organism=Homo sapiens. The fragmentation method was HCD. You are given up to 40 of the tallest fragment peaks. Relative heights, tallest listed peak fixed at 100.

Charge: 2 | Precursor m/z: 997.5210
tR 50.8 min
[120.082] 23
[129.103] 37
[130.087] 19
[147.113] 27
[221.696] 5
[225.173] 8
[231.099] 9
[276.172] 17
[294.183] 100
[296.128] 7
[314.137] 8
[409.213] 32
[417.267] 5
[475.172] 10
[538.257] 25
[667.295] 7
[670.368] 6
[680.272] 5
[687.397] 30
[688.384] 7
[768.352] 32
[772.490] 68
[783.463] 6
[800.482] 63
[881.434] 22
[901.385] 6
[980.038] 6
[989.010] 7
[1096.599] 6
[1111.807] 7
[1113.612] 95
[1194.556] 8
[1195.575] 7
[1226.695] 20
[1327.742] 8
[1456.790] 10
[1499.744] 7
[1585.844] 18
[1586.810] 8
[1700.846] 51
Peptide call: RLFVGNLPTDITEEDFK - near certain
Elemental formula: C90H140N22O29; Theoretical neutral mass: 1993.0157 Da; Organism: Homo sapiens; Neutral mass: 1993.027 Da
Peak assignments:
  147.113 y1+
  294.183 y2+
  409.213 y3+
  538.257 y4+
  667.295 y5+
  768.352 y6+
  881.434 y7+
  1194.556 y10+
  417.267 b3+
  687.397 b6+
  800.482 b7+
  1113.612 b10+
  1226.695 b11+
  1327.742 b12+
  1456.790 b13+
  1585.844 b14+
  1700.846 b15+
  129.103 y1-H2O+
  130.087 y1-NH3+
  276.172 y2-H2O+
  670.368 b6-NH3+
  783.463 b7-NH3+
  1096.599 b10-NH3+
  772.490 a7+
  989.010 prec-NH3++
  231.099 int. TE
  296.128 int. PTD-H2O
  314.137 int. PTD
  475.172 int. TEED
  120.082 imm. F